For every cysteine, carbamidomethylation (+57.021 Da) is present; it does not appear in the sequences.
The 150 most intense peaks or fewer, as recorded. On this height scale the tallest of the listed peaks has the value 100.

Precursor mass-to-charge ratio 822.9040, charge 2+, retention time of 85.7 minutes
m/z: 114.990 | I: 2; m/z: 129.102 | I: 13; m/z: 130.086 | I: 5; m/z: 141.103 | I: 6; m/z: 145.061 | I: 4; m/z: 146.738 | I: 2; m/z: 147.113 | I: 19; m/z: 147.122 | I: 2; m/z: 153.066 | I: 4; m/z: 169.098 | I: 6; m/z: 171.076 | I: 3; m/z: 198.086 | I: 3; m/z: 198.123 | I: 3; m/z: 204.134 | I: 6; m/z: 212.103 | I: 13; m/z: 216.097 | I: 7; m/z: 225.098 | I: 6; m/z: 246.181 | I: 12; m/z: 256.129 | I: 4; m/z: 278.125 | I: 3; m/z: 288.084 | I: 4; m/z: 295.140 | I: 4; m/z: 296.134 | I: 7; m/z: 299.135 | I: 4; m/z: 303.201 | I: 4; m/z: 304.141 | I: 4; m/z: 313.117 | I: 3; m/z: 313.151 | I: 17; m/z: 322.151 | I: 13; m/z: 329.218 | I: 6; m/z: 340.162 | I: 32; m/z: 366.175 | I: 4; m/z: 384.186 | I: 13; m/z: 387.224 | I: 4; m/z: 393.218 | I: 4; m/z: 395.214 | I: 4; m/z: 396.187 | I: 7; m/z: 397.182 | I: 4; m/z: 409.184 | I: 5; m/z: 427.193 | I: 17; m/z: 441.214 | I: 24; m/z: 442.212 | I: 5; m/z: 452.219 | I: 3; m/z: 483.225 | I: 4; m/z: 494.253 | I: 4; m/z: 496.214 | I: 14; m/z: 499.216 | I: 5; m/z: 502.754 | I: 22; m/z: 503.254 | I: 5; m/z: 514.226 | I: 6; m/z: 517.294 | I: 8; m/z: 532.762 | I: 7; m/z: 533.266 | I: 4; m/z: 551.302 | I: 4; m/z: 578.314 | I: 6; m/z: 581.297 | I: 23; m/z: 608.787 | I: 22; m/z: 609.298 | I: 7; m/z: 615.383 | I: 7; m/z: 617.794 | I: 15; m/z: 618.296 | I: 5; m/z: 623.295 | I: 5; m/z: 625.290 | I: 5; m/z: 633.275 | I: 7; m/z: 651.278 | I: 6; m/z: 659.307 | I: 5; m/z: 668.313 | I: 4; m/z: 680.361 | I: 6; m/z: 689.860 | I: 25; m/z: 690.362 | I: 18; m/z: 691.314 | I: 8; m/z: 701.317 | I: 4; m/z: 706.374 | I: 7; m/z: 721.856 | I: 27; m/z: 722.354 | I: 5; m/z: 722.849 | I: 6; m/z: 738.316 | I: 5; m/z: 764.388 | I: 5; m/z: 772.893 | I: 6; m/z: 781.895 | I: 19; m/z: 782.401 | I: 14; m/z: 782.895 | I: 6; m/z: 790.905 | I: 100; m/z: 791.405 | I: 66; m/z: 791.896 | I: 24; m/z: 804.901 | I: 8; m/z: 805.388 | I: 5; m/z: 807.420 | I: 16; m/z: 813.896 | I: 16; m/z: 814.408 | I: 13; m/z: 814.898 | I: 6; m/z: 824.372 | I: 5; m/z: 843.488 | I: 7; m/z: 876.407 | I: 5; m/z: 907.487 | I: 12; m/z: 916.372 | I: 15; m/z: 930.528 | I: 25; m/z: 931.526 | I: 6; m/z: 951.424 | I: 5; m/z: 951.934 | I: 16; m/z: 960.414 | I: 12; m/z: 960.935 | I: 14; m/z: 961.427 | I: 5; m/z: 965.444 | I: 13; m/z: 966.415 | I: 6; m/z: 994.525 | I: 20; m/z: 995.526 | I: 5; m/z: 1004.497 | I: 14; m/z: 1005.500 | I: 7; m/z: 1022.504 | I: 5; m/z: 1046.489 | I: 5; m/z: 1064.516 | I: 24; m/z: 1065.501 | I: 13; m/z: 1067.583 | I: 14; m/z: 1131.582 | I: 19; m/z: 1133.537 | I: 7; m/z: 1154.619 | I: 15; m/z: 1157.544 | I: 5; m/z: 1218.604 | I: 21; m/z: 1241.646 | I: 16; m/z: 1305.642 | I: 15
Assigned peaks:
| m/z | ion |
|---|---|
| 147.11 | y1 +K |
| 246.18 | y2 +V |
| 393.22 | y3 +M[+15.9949] |
| 581.30 | y5 +ST |
| 680.36 | y6 +V |
| 907.49 | y9 +GGL |
| 994.53 | y10 +S |
| 1131.58 | y11 +H |
| 1218.60 | y12 +S |
| 1305.64 | y13 +S |
| 721.86 | y14^2+ +H |
| 340.16 | b3 +TTH |
| 427.19 | b4 +S |
| 514.23 | b5 +S |
| 651.28 | b6 +H |
| 738.32 | b7 +S |
| 965.44 | b10 +GGL |
| 483.23 | b10^2+ |
| 1064.52 | b11 +V |
| 532.76 | b11^2+ |
| 129.10 | y1-H2O |
| 130.09 | y1-NH3 |
| 329.22 | y3-CH4SO |
| 517.29 | y5-CH4SO |
| 843.49 | y9-CH4SO |
| 930.53 | y10-CH4SO |
| 1067.58 | y11-CH4SO |
| 1154.62 | y12-CH4SO |
| 1241.65 | y13-CH4SO |
| 689.86 | y14-CH4SO^2+ |
| 322.15 | b3-H2O |
| 409.18 | b4-H2O |
| 496.21 | b5-H2O |
| 633.28 | b6-H2O |
| 1046.49 | b11-H2O |
| 1133.54 | b12-H2O |
| 617.79 | b13-H2O^2+ |
| 691.31 | b14-H2O^2+ |
| 790.91 | precursor-CH4SO^2+ |
| 813.90 | precursor-H2O^2+ |
| 533.27 | b11^2+ isotope |
| 618.30 | b13-H2O^2+ isotope |
| 690.36 | y14-CH4SO^2+ isotope |
| 722.35 | y14^2+ isotope |
| 722.85 | y14^2+ 2nd isotope |
| 791.41 | precursor-CH4SO^2+ isotope |
| 931.53 | y10-CH4SO isotope |
| 995.53 | y10 isotope |
ID: TTHSSHSGGLVSTM[+15.9949]VK
P(correct): 99%
Modified residues: oxidation on M14
Molecular formula: C67H113N21O25S
Calculated mass: 1643.7937 Da
Share of listed intensity explained: 57%
Bond coverage: 11 of 15
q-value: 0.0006
Observed mass: 1643.793 Da
Residues the ladder does not order: G8-L10, S12-T13

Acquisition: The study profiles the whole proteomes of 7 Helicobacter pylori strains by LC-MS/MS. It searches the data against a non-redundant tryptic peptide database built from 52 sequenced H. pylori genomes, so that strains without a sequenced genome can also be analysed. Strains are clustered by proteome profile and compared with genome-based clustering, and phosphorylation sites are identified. Recorded for this sample: organism: Helicobacter pylori. Proteins were subjected to digestion with trypsin.